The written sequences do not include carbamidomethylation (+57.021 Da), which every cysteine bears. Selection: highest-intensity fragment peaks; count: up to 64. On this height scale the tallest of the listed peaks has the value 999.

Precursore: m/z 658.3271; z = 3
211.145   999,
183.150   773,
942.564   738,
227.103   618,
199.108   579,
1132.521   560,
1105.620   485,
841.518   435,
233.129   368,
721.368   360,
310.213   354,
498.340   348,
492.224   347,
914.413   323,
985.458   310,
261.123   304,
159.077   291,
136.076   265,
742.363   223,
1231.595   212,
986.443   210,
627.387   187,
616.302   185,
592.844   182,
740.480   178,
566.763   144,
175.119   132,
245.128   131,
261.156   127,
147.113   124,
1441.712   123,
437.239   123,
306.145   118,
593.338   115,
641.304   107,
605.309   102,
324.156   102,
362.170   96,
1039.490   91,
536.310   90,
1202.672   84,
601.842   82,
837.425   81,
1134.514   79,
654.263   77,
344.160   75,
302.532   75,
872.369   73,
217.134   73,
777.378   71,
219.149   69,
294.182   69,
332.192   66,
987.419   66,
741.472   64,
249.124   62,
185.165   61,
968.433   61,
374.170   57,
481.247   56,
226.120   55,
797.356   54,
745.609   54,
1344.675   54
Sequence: SAFPEPLVFAGDHICANK
How sure: 99%
Modified residues: only the fixed ones
Chemical formula: C89H133N23O26S
Monoisotopic mass: 1971.9513 Da
Precursor error: +4.1 ppm
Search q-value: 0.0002
Order not shown by the fragments: S1-A2, P4-E5, G11-D12
Fragment assignments:
* 1132.521 = y10
* 721.368 = y13++
* 310.213 = int(PLV)
* 492.224 = y4
* 914.413 = y8
* 985.458 = y9
* 159.077 = b2
* 1231.595 = b12
* 616.302 = y11++
* 566.763 = y10++
* 261.156 = y2
* 147.113 = y1
* 1441.712 = y13
* 437.239 = int(PEPL)
* 306.145 = b3
* 605.309 = y5
* 324.156 = int(PEP)
* 536.310 = int(PEPLV)
* 777.378 = y14-NH3++
* 332.192 = y3
* 968.433 = y9-NH3
* 374.170 = int(FPE)
* 1344.675 = y12

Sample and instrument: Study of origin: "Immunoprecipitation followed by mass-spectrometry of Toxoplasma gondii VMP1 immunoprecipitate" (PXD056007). The sample originates from Toxoplasma gondii RH. Sample conditions: strain: RH TIR1; material: tachyzoites grown in human foreskin fibroblasts; genotype: VMP1 auxin-inducible degron, HA-tagged; treatment: no auxin (IAA); time: 48 h post-infection; extract: anti-HA immunoprecipitate. The protease here was trypsin. Data were collected with HCD fragmentation on Q Exactive HF.